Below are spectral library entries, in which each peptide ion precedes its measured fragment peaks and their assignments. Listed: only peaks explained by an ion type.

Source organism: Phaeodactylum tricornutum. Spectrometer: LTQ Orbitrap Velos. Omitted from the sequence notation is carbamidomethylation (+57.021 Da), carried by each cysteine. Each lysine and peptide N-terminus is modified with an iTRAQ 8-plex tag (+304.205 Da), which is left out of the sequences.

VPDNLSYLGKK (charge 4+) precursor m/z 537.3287
<136.075, 41> "imm. Y" | <213.087, 10> "int PD" | <305.215, 8> "intact tag" | <327.129, 30> "int PDN" | <376.284, 6> "a1" | <404.279, 100> "b1" | <442.309, 8> "y2 2+" | <451.315, 29> "y1" |
<470.820, 82> "y3 2+" | <527.362, 52> "y4 2+" | <608.894, 56> "y5 2+" | <616.358, 16> "b3" | <652.410, 72> "y6 2+" | <708.955, 7> "y7 2+" | <730.400, 64> "b4" | <930.519, 7> "b6"
Reliability: confident

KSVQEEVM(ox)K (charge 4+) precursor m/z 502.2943
<102.054, 15> "imm. E" | <267.679, 18> "y2-CH4SO 2+" | <299.678, 16> "y2 2+" | <349.212, 10> "y3 2+" | <369.258, 21> "b1 2+" | <403.769, 13> "b2-H2O 2+" | <412.771, 28> "b2 2+" | <451.314, 47> "y1" |
<453.303, 11> "b3-H2O 2+" | <462.307, 46> "b3 2+" | <486.297, 17> "prec-CH4SO 4+" | <486.548, 8> "prec-CH4SO 4+ isotope" | <526.336, 43> "b4 2+" | <534.351, 25> "y2-CH4SO" | <590.857, 58> "b5 2+" | <598.349, 43> "y2" |
<655.378, 100> "b6 2+" | <697.419, 8> "y3" | <704.911, 16> "b7 2+"
Reliability: confident

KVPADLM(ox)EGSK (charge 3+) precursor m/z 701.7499
<369.258, 5> "b1 2+" | <418.791, 27> "b2 2+" | <451.316, 8> "y1" | <502.834, 6> "b4 2+" | <538.346, 4> "y2" | <560.349, 31> "b5 2+" | <595.370, 8> "y3" | <616.893, 8> "b6 2+" |
<634.328, 8> "y9 2+" | <680.410, 100> "prec-CH4SO 3+" | <690.409, 8> "b7 2+" | <695.741, 7> "prec-H2O 3+" | <696.074, 10> "prec-NH3 3+" | <724.410, 7> "y4" | <836.577, 7> "b2" | <984.530, 9> "y6" |
<1203.652, 3> "y9-CH4SO" | <1267.651, 13> "y9"
Reliability: confident

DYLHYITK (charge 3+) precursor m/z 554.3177
<110.071, 100> "imm. H" | <136.075, 24> "imm. Y" | <273.134, 4> "int HY-CO" | <301.129, 5> "int HY" | <305.215, 5> "intact tag" | <414.211, 5> "int YLH" | <417.224, 90> "b4 2+" | <420.237, 22> "b1" |
<451.315, 25> "y1" | <483.287, 10> "y5 2+" | <498.755, 19> "b5 2+" | <552.361, 44> "y2" | <583.298, 42> "b2" | <665.446, 39> "y3" | <668.387, 17> "a3" | <696.382, 95> "b3" |
<805.451, 5> "a4" | <828.509, 29> "y4" | <833.440, 16> "b4"
Reliability: confident

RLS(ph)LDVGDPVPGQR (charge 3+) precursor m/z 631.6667
<175.118, 11> "y1" | <231.157, 7> "b1 2+" | <322.210, 21> "b3-H3PO4 2+" | <378.749, 7> "b4-H3PO4 2+" | <436.265, 57> "b5-H3PO4 2+" | <440.224, 13> "y4-NH3" | <457.250, 54> "y4" | <485.250, 12> "b5 2+" |
<514.312, 11> "b7-H3PO4 2+" | <563.318, 8> "b7 2+" | <571.822, 86> "b8-H3PO4 2+" | <599.005, 47> "prec-H3PO4 3+" | <620.350, 7> "b9-H3PO4 2+" | <620.796, 8> "b8 2+" | <653.370, 100> "y6" | <825.424, 10> "y8" |
<871.513, 6> "b5-H3PO4" | <924.491, 8> "y9" | <1142.643, 9> "b8-H3PO4"
Reliability: confident